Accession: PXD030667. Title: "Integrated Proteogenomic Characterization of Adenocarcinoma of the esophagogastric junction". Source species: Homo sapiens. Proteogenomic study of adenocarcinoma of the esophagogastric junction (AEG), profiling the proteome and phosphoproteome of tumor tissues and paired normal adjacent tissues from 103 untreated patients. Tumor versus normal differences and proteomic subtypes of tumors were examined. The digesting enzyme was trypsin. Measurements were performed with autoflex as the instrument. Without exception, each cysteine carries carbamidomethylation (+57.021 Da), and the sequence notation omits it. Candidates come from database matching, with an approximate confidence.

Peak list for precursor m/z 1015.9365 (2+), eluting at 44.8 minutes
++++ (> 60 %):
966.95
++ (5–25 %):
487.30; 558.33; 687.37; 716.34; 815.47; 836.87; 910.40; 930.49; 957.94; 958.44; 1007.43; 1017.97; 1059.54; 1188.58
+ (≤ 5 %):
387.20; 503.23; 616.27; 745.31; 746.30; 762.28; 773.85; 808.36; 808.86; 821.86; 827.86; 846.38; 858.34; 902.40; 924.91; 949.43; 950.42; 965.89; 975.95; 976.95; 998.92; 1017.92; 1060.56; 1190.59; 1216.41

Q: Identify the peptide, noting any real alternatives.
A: LFGS[Phospho]DNEEEDKEAAQLR, 99%

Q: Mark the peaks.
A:
- 387.20: b(4)-H3PO4+
- 487.30: y(4)+
- 558.33: y(5)+
- 616.27: b(6)-H3PO4+
- 687.37: y(6)+
- 716.34: y(12)++
- 745.31: b(7)-H3PO4+
- 773.85: y(13)++
- 808.36: y(14)-H3PO4++
- 808.86: y(14)-H3PO4++ 13C
- 815.47: y(7)+
- 836.87: y(15)-H3PO4++
- 910.40: y(16)-H3PO4++
- 930.49: y(8)+
- 966.95: parent-H3PO4++
- 1007.43: parent-NH3++
- 1059.54: y(9)+
- 1188.58: y(10)+
- 1216.41: b(10)+

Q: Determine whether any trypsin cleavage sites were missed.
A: Yes, 1: after K11.

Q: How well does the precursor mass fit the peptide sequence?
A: Compared with the calculated m/z (1015.9388), the error amounts to -2.2 ppm.

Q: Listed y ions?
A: y4, y5, y6, y7, y8, y9, y10, y12 and y13.